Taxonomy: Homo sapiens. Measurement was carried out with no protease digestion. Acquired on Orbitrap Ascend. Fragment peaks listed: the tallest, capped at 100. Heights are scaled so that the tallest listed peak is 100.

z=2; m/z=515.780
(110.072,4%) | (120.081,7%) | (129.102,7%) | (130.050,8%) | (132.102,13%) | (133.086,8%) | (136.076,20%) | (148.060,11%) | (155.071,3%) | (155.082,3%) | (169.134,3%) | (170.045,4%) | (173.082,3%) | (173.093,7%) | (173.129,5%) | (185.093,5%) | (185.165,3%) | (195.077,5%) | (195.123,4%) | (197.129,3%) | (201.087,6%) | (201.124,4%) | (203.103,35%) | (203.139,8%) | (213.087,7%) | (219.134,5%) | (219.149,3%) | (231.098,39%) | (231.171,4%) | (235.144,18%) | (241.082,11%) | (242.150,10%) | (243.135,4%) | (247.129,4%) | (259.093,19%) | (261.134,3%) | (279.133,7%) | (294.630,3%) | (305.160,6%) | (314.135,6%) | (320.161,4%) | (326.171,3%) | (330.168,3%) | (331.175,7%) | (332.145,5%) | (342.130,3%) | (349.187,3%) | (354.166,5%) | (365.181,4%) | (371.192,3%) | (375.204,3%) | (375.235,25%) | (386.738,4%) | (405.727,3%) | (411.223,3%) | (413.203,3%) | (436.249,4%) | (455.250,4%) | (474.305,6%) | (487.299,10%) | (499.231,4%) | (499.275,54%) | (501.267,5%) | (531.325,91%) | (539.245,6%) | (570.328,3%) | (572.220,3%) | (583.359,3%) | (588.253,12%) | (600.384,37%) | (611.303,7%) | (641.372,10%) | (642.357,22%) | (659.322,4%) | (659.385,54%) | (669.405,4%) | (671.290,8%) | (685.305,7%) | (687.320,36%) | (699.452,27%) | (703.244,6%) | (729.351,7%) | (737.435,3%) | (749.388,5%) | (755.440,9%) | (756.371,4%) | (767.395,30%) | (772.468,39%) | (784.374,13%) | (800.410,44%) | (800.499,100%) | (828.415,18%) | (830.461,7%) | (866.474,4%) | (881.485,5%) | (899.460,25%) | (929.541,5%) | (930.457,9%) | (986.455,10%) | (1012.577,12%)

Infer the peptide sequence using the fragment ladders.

The precursor ion at m/z 515.780 carries charge 2+, so its neutral mass is 1029.545 Da.

From a start of water plus a proton (19.018), the y ions read from the C-terminal end:
y1 132.102: +113.084 = L/I
y2 219.134: +87.032 = S
y3 375.235: +156.101 = R
y4 474.305: +99.070 = V
y5 531.325: +57.020 = G
y6 659.385: +128.060 = Q
y7 772.468: +113.083 = L/I
From the last y ion up to MH+: 258.08 = tentatively E + E

b ions read from the N-terminal end; the starting point is a proton (1.007):
b2 259.093: +258.086 = tentatively E + E
b ion 899.460: +640.367 = residues not identified by this step
Remaining mass between the last b ion and MH+ - H2O: 113.08 = L/I

Putting the steps together: (258.086 Da)LQGVRSL. This is not a full sequence. L = Leu or Ile.

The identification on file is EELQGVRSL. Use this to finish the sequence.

EE weighs 258.085, for the gap of 258.086.
The peptide's calculated mass is 1029.545 Da.

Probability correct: 0.99
Peaks accounted for: y1 at 132.102; y2-18 at 201.124; y2 at 219.134; a2 at 231.098; b2-18 at 241.082; b2 at 259.093; b3-18 at 354.166; internal-ELQ at 371.192; y3 at 375.235; y7^2 at 386.738; y4 at 474.305; y5 at 531.325; b5-18 at 539.245; y6-18 at 641.372; y6-17 at 642.357; y6 at 659.385; y7-17 at 755.440; y7 at 772.468; b8 at 899.460